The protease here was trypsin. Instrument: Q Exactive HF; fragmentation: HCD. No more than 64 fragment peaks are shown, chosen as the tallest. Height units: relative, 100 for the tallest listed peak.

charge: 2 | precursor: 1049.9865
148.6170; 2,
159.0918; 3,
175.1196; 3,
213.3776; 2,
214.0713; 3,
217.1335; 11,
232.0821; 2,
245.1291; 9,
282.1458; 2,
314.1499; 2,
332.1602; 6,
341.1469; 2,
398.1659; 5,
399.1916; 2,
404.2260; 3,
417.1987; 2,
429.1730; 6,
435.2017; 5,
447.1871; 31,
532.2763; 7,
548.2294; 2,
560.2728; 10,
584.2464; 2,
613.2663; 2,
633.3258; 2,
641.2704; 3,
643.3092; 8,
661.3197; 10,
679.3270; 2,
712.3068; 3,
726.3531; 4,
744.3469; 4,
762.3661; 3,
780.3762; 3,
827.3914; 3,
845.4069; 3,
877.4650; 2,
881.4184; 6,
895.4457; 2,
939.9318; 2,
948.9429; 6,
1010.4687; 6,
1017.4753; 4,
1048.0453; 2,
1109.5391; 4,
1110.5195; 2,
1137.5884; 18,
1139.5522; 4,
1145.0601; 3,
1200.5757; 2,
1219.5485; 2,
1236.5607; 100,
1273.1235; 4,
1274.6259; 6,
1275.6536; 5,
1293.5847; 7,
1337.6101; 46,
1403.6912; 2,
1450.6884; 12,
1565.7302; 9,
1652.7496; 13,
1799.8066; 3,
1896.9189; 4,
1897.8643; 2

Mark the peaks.
175.1196,y1
217.1335,int PF-CO
245.1291,int PF
282.1458,b3-H2O
314.1499,int PFS-H2O
332.1602,int PFS
417.1987,y3-H2O
435.2017,y3
447.1871,int PFSD
560.2728,int PFSDI
661.3197,y5-H2O
679.3270,y5
744.3469,b7-H2O
762.3661,b7
780.3762,y6
845.4069,b8-H2O
881.4184,y7
939.9318,y16-H2O²⁺
948.9429,y16²⁺
1010.4687,y8
1219.5485,y10-NH3
1236.5607,y10
1337.6101,y11
1450.6884,y12
1565.7302,y13
1652.7496,y14
1799.8066,y15

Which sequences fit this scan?
TTPFSDITPEETTMIMER (99%)